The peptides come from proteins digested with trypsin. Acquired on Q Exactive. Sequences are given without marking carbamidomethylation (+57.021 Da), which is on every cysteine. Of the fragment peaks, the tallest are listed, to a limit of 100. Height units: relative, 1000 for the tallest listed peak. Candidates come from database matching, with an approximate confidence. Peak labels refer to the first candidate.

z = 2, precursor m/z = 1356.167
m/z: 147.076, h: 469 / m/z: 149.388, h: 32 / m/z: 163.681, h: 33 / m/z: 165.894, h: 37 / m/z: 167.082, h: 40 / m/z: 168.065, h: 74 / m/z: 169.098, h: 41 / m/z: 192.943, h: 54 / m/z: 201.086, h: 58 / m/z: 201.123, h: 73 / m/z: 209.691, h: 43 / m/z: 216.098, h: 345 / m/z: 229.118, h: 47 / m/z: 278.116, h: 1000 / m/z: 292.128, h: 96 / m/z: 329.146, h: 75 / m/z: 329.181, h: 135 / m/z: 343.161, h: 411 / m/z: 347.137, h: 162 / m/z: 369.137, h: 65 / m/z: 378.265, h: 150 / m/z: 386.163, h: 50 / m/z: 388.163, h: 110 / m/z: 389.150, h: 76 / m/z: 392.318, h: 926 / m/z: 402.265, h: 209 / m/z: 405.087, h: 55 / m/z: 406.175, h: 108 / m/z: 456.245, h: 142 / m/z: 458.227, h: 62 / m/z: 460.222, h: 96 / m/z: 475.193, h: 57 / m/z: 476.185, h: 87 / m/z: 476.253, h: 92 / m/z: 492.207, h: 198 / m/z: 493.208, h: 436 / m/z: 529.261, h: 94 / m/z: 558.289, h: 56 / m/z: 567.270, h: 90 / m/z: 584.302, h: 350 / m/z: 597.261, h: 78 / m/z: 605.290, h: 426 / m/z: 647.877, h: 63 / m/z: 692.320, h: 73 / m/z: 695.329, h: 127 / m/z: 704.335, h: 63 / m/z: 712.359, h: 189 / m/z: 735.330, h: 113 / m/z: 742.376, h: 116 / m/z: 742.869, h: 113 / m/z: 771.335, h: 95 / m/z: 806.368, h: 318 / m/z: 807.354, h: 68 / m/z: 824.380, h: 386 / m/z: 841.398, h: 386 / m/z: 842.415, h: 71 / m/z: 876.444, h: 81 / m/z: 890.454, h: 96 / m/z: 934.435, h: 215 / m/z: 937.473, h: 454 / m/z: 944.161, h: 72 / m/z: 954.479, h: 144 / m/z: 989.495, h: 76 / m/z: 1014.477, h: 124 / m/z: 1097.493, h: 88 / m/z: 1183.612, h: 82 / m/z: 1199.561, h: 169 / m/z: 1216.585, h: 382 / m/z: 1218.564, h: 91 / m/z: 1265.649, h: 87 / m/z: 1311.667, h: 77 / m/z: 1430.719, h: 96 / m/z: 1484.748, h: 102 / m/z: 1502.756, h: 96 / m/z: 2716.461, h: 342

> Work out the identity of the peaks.
278.116 is y2 | 147.076 is y1 | 937.473 is b8-NH3 | 493.208 is y4 | 343.161 is b3 | 824.380 is b7-NH3 | 841.398 is b7 | 1216.585 is b10 | 584.302 is b5 | 216.098 is internal SQ | 806.368 is y7 | 934.435 is y8 | 492.207 is internal YQAE | 712.359 is b6 | 1199.561 is b10-NH3 | 347.137 is internal SQM | 954.479 is b8 | 456.245 is b4 | 329.181 is internal LSQ | 695.329 is b6-NH3 | 735.330 is y6 | 388.163 is y3-H2O | 406.175 is y3 | 292.128 is internal YQ | 1430.719 is b12 | 460.222 is internal LSQM | 476.253 is internal ALYQ | 567.270 is b5-NH3 | 1097.493 is y9 | 476.185 is y4-NH3 | 1311.667 is b11-H2O | 389.150 is y3-NH3 | 329.146 is internal QAE | 201.123 is a2 | 458.227 is internal ELSQ | 201.086 is internal AE | 475.193 is y4-H2O | 229.118 is b2

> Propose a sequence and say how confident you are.
LDNLQQEIDFLTALYQAELSQMQ
P(correct): 99%
Runners-up: none close

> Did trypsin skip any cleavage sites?
No.

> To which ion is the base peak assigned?
m/z 278.116 is labelled y2, which refers to the last 2 residues (MQ), charge 1+.

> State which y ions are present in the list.
y1, y2, y3, y4, y6, y7, y8 and y9.